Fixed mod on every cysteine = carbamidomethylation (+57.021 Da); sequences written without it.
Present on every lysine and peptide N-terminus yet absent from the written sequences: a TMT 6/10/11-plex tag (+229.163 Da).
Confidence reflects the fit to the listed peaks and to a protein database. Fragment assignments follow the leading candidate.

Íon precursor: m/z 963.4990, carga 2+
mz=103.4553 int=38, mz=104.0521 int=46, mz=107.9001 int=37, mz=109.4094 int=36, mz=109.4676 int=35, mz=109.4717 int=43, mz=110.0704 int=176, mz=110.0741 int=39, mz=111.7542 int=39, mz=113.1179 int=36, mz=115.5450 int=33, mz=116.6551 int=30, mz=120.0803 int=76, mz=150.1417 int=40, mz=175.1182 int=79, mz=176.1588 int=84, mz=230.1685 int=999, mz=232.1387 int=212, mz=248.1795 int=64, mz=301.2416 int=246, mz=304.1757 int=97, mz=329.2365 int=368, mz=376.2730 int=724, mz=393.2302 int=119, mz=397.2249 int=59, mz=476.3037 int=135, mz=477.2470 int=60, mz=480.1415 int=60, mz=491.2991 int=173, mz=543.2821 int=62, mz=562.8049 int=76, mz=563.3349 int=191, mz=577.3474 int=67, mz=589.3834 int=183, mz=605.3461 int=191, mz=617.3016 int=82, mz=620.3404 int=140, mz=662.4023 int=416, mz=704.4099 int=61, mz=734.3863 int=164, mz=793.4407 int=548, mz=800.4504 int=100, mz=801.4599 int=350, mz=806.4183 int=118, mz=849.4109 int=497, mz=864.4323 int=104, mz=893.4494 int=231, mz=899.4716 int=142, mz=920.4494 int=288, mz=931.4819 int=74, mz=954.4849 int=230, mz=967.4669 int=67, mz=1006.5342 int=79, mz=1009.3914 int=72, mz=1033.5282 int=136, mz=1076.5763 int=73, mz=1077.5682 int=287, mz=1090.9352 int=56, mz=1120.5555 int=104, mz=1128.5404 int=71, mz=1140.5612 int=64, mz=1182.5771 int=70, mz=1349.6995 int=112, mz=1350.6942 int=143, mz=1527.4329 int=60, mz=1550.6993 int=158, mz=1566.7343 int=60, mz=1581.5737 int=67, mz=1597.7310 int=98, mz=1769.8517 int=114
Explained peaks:
376.2730,y(1)
491.2991,y(2)
620.3404,y(3)
806.4183,y(4)
893.4494,y(5)
1006.5342,y(6)
1077.5682,y(7)
329.2365,b(1)
476.3037,b(2)
605.3461,b(3)
734.3863,b(4)
849.4109,b(5)
920.4494,b(6)
1033.5282,b(7)
1120.5555,b(8)
1550.6993,b(11)
301.2416,a(1)
577.3474,a(3)
954.4849,precursor-H2O++
120.0803,F immonium
230.1685,tag ion
Ranked matches: {"VFEEDALSWEDK": "99%"}
PTMs: only the fixed ones; Elemental formula: C82[13C]8H134N16[15N]2O28; Calculated mass: 1924.9824 Da; Matched intensity: 52%; Bonds covered: 11 of 11; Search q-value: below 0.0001; Taxon: Felis catus; Residues whose order the peaks leave open: none
Probable second peptide in the scan: YVAVMPPHIGDQPLTGAYSVTLDGR (3+, m/z 962.84): y(1) 175.1182, y(2) 232.1387, b(3) 563.3349, b(4) 662.4023, b(5) 793.4407, y(13) 1349.6995

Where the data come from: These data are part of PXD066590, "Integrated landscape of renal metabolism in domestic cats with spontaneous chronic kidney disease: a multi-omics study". The sample material stems from Felis catus. The proteins were cleaved with trypsin. The measurements were made on Orbitrap Fusion Lumos.